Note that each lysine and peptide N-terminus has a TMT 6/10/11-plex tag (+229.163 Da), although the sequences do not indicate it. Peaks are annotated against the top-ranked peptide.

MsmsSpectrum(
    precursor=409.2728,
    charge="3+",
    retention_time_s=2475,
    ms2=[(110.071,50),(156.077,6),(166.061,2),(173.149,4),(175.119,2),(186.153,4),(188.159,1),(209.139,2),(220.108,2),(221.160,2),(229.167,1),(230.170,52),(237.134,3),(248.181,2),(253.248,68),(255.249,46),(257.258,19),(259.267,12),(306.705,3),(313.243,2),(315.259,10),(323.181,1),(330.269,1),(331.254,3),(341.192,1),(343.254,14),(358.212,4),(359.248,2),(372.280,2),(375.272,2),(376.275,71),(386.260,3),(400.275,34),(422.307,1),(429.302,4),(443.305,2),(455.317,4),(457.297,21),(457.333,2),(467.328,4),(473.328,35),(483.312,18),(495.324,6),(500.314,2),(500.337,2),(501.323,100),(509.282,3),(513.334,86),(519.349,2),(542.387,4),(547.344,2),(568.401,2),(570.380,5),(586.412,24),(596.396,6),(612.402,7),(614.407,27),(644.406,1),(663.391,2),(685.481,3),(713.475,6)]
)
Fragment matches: [(376.275, "y1"), (513.334, "y2"), (612.402, "y3"), (306.705, "y3++"), (343.254, "b1"), (400.275, "b2"), (501.323, "b3"), (614.407, "b4"), (713.475, "b5"), (359.248, "y1-NH3"), (495.324, "y2-H2O"), (483.312, "b3-H2O"), (596.396, "b4-H2O"), (315.259, "a1"), (372.280, "a2"), (473.328, "a3"), (586.412, "a4"), (685.481, "a5"), (209.139, "int VH-CO"), (237.134, "int VH"), (110.071, "imm(H)"), (230.170, "tag ion")]
Assignment: LGTIVHK
Estimated confidence: very strong
Not ruled out: -
Modifications: only the fixed ones
Formula: C51[13C]8H102N12[15N]2O13
Precursor error: +0.5 ppm
Precursor neutral mass: 1224.797 Da
Stretches of unproven order: none

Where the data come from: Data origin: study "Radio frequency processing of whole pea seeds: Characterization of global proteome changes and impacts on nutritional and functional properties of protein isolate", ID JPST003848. The sample was taken from Lathyrus oleraceus subsp. oleraceus. Experimental condition: material: seed protein isolate. The sample was digested using trypsin. Measurements were performed with Q Exactive as the instrument.